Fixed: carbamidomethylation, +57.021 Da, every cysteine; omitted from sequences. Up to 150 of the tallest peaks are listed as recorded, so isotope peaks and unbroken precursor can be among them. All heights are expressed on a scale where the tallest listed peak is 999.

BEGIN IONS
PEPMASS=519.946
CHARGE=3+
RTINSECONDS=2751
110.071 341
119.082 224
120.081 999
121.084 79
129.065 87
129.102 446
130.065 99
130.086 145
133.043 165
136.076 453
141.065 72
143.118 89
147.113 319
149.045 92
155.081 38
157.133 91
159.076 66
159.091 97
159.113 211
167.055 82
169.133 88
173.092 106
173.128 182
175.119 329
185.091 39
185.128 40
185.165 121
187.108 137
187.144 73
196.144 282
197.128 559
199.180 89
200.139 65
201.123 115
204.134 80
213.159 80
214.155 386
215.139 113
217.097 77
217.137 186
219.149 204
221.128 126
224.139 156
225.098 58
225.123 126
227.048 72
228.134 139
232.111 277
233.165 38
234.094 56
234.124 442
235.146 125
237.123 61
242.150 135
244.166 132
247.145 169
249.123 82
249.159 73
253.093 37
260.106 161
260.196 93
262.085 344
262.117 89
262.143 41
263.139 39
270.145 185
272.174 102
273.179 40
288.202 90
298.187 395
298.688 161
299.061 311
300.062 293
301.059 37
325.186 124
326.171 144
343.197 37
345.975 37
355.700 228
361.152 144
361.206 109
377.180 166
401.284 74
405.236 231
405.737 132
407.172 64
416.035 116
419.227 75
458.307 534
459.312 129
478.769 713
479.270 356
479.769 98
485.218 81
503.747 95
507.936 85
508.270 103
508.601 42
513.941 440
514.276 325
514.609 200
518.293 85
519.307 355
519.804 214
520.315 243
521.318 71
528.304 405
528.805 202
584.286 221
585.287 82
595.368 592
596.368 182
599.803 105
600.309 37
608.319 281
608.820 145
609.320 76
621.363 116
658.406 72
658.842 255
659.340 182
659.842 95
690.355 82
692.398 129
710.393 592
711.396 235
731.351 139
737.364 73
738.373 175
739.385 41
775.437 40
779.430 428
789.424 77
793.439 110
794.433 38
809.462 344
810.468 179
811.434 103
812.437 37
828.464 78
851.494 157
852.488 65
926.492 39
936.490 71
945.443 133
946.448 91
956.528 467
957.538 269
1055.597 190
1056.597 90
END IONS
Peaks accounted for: 110.071 immonium H, 120.081 immonium F, 121.084 immonium F iso1, 133.043 immonium C(cam), 175.119 y1, 187.144 internal LT-CO, 197.128 internal LT-H2O, 214.155 a2, 215.139 internal LT, 219.149 internal VF-CO, 224.139 b2-H2O, 225.098 internal DH-CO, 225.123 b2-NH3, 232.111 internal CV-CO, 242.150 b2, 247.145 internal VF, 253.093 internal DH, 260.106 internal CV, 262.085 internal TC, 288.202 y2, 298.187 y5^2, 298.688 y5^2 iso1, 325.186 b3-H2O, 326.171 b3-NH3, 343.197 b3, 355.700 y6^2, 361.152 internal TCV, 401.284 y3, 405.236 y7^2, 405.737 y7^2 iso1, 407.172 internal CVF, 458.307 y4, 459.312 y4 iso1, 478.769 y8^2, 479.270 y8^2 iso1, 479.769 y8^2 iso2, 485.218 b4-H2O, 513.941 precursor-H2O^3, 514.276 precursor-H2O^3 iso1, 514.609 precursor-H2O^3 iso2, 528.304 y9^2, 528.805 y9^2 iso1, 584.286 b5-H2O, 585.287 b5-H2O iso1, 595.368 y5, 596.368 y5 iso1, 599.803 y10-NH3^2, 600.309 y10-NH3^2 iso1, 608.319 y10^2, 608.820 y10^2 iso1, 609.320 y10^2 iso2, 658.842 y11^2, 659.340 y11^2 iso1, 659.842 y11^2 iso2, 710.393 y6, 711.396 y6 iso1, 731.351 b6-H2O, 809.462 y7, 810.468 y7 iso1, 945.443 b8-H2O, 946.448 b8-H2O iso1, 956.528 y8, 957.538 y8 iso1, 1055.597 y9, 1056.597 y9 iso1
Best match: QLTCVFVDHGLLR 0.99
Modified residues: only the fixed ones
Calculated mass: 1556.8133 Da
Intensity explained: 59%
Bond coverage: 11 of 12
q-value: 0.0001
Probably mixed in: NFSAFIVDK [z=2] - 147.113 y1, 262.117 b2, 361.206 y3, 621.363 y5, 692.398 y6, 779.430 y7, 926.492 y8

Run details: Digestion enzyme: trypsin.